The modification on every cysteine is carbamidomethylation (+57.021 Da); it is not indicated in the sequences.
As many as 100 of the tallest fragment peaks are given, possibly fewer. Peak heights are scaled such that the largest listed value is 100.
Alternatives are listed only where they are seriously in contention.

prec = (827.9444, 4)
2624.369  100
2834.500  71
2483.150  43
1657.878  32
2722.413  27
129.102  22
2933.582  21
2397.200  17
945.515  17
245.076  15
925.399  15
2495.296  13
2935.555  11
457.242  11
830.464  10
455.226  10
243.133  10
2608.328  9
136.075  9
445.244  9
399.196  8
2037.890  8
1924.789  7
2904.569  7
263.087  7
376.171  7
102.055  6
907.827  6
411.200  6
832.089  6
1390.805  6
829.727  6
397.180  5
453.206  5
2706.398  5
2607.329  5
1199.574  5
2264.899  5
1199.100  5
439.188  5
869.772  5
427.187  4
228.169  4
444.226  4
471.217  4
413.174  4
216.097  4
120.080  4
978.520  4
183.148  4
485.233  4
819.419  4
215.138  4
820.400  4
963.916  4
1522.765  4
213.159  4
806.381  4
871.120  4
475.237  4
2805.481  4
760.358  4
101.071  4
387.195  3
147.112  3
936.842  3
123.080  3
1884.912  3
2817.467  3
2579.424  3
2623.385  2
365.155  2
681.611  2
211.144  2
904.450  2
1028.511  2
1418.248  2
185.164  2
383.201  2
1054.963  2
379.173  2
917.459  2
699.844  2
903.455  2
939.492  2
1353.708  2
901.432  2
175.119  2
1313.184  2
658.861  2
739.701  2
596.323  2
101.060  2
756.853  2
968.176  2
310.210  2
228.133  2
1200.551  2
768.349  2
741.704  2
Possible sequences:
1. VKPTLM(+15.99)TVRPPVPLPASSHPASTNEPIVLED, probability 90%
PTMs: oxidation on M6
Calculated monoisotopic mass: 3307.7486 Da
Matched intensity: 41%
Residues whose order the peaks leave open: V1-K2, P3-M6, T7-N24, E30-D31
Marked peaks:
  102.055 E immonium
  211.144 b2-NH3
  228.169 b2
  245.076 y2-H2O
  263.087 y2
  310.210 int. VPL
  376.171 y3
  471.217 int. PASTN
  475.237 y4
  907.827 b26(3+)
  945.515 b27(3+)
  978.520 b28(3+)
  1028.511 y20-NH3(2+)
  2495.296 b24
  2607.329 b25-NH3
  2608.328 b25-NH3 13C
  2623.385 y25
  2624.369 b25
  2706.398 y26-CH4SO
  2817.467 b27-NH3
  2834.500 b27
  2933.582 b28

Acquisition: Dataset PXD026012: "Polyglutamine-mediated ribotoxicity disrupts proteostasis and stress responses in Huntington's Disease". The study covers Homo sapiens and Mus musculus. The proteins had been digested by trypsin. Fragments with a clear isotope pattern were recalculated as singly charged ions.